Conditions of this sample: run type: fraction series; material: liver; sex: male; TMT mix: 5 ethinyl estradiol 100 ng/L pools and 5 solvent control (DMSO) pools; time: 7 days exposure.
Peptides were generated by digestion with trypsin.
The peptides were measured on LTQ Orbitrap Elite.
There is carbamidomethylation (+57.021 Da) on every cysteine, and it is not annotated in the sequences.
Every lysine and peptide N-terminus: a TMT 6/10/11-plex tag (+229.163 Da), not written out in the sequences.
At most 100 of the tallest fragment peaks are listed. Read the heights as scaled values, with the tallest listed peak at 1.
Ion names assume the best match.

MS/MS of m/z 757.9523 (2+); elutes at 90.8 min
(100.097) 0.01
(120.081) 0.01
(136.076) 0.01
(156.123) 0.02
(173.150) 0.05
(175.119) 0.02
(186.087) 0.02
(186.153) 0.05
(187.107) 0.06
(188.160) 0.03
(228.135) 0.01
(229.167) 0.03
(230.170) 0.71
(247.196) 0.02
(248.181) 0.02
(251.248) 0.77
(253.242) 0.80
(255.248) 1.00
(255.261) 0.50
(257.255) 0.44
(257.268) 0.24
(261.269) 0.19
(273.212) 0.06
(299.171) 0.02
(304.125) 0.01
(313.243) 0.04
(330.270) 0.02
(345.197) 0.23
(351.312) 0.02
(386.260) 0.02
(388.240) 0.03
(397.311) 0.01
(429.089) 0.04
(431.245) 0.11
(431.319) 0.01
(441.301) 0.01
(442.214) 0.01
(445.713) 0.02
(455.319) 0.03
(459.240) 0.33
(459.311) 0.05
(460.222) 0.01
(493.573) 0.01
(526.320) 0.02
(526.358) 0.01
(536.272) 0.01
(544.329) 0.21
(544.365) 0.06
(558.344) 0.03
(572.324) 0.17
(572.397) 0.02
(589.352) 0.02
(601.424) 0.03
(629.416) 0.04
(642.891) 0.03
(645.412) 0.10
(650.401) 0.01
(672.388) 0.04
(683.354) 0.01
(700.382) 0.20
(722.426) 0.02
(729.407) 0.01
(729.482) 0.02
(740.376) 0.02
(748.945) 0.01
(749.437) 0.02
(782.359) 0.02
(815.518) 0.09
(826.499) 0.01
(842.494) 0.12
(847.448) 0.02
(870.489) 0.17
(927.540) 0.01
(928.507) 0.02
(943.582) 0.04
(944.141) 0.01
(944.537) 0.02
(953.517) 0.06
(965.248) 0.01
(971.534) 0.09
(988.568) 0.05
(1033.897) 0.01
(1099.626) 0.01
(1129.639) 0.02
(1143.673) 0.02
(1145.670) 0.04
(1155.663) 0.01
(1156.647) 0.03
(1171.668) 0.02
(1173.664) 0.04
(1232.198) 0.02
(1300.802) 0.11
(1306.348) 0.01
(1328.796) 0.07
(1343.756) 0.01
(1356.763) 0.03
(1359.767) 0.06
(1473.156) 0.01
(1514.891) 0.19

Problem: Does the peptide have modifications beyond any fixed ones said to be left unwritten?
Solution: Nope.

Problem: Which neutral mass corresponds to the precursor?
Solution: M = (m/z − 1.00728) × 2 = 1513.890 Da.

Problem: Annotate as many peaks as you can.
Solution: 187.107 -> y(2) | 544.365 -> y(3) | 645.412 -> y(4) | 815.518 -> y(6) | 943.582 -> y(7) | 345.197 -> b(1) | 459.240 -> b(2) | 572.324 -> b(3) | 700.382 -> b(4) | 870.489 -> b(6) | 971.534 -> b(7) | 1328.796 -> b(8) | 526.358 -> y(3)-H2O | 442.214 -> b(2)-NH3 | 683.354 -> b(4)-NH3 | 740.376 -> b(5)-NH3 | 953.517 -> b(7)-H2O | 431.245 -> a(2) | 544.329 -> a(3) | 672.388 -> a(4) | 842.494 -> a(6) | 1300.802 -> a(8) | 748.945 -> parent-H2O++ | 749.437 -> parent-NH3++ | 1514.891 -> parent | 299.171 -> int IQG | 572.397 -> int ITK | 629.416 -> int GITK | 230.170 -> intact tag

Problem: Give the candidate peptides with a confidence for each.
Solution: DNIQGITKPA
Match confidence: confident, 99%
Lower-ranked matches: none in contention

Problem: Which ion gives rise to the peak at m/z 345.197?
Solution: That peak, m/z 345.197, is b(1): the first residue (D), charge 1+.

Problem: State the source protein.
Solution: Histone H4 (A0A3Q2DQK7), residues 25 to 34 (other genes whose proteins hold it: 6).

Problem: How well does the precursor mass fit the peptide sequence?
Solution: Taking 757.9508 as the calculated m/z, the error equals +2.0 ppm.

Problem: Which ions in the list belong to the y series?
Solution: y2, y3, y4, y6 and y7.